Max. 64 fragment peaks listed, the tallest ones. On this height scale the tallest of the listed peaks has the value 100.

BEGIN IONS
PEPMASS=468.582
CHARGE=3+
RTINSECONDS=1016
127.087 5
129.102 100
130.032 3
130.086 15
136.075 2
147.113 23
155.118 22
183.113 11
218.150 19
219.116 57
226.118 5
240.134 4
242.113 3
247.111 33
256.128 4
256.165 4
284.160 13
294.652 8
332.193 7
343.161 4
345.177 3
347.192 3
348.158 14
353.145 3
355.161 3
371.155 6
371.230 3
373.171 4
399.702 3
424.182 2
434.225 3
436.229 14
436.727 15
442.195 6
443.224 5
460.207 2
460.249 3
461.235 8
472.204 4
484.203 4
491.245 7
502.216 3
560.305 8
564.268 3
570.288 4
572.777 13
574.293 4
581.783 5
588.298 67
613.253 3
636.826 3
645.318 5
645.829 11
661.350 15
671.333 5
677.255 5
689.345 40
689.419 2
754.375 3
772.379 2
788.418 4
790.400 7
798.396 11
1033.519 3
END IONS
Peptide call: LKEDKETVENAK
Assignment confidence: 0.99
Other contenders: none in contention
Formula: C59H102N16O23
Explained intensity: 39%
Bond coverage: 10 of 11
Neutral mass: 1402.724 Da
Order not fixed by the main ion series: D4-K5
Labelled peaks: 129.102: y1-H2O; 147.113: y1; 218.150: y2; 130.086: y1-NH3; 661.350: y6; 572.777: y10-H2O++; 645.829: y11++; 461.235: y4; 560.305: y5; 332.193: y3; 790.400: y7; 581.783: y10++; 443.224: y4-H2O; 373.171: internal KED; 343.161: internal VEN; 371.230: b3; 502.216: internal EDKE; 345.177: y9+++; 1033.519: y9; 355.161: internal KED-H2O; 636.826: y11-H2O++; 772.379: y7-H2O

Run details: Species: Marchantia polymorpha. For digestion, trypsin was used. Note that the data were acquired on Orbitrap Exploris 480 with HCD fragmentation.